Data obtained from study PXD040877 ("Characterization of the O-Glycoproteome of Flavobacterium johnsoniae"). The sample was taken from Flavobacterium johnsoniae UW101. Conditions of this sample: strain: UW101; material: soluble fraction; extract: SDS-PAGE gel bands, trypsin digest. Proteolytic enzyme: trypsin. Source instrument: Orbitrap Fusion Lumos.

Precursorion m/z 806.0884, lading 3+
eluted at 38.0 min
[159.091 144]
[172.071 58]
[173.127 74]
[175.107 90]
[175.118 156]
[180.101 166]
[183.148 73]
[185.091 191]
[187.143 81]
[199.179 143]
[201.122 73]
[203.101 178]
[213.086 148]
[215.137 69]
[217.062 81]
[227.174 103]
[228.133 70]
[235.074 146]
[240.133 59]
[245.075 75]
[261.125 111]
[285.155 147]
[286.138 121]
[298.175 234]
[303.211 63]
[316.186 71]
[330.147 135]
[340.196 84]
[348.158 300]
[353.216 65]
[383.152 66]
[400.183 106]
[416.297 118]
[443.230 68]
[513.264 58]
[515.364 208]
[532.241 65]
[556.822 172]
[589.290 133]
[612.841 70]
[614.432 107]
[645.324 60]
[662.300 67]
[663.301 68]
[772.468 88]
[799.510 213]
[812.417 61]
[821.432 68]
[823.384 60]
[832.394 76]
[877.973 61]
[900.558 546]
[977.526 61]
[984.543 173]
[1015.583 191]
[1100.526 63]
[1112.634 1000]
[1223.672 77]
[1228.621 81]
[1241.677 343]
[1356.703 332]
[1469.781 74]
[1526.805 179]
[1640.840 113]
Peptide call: TTIM(ox)SIINGLDEPDTGQVVLRK, 99%
Mods: oxidation on M4; Calculated mass: 2415.2679 Da; Precursor mass error: -10.2 ppm; Share of listed intensity explained: 78%; Source protein: ABC transporter related (Fjoh_4996, A5F9X7); Residues: 43-64; Protein's organism: Flavobacterium johnsoniae; Neutral mass: 2415.243 Da; Stretches of unproven order: S5-I7, G16-Q17, R21-K22
Peaks accounted for: 303.211 is y2 | 416.297 is y3 | 515.364 is y4 | 614.432 is y5 | 799.510 is y7 | 900.558 is y8 | 1015.583 is y9 | 1112.634 is y10 | 556.822 is y10++ | 1241.677 is y11 | 1356.703 is y12 | 1469.781 is y13 | 1526.805 is y14 | 1640.840 is y15 | 977.526 is y18++ | 203.101 is b2 | 316.186 is b3 | 1223.672 is y11-H2O | 812.417 is y15-NH3++ | 185.091 is b2-H2O | 298.175 is b3-H2O | 532.241 is b5-H2O | 645.324 is b6-H2O | 175.107 is a2 | 172.071 is internal NG | 173.127 is internal SI-CO | 187.143 is internal TI-CO | 199.179 is internal II-CO | 201.122 is internal SI | 213.086 is internal PD | 215.137 is internal TI | 217.062 is internal M(ox)S-H2O | 227.174 is internal II | 228.133 is internal IN | 235.074 is internal M(ox)S | 245.075 is internal DE | 261.125 is internal IM(ox) | 285.155 is internal ING | 286.138 is internal GLD | 330.147 is internal IM(ox)S-H2O | 348.158 is internal IM(ox)S | 400.183 is internal NGLD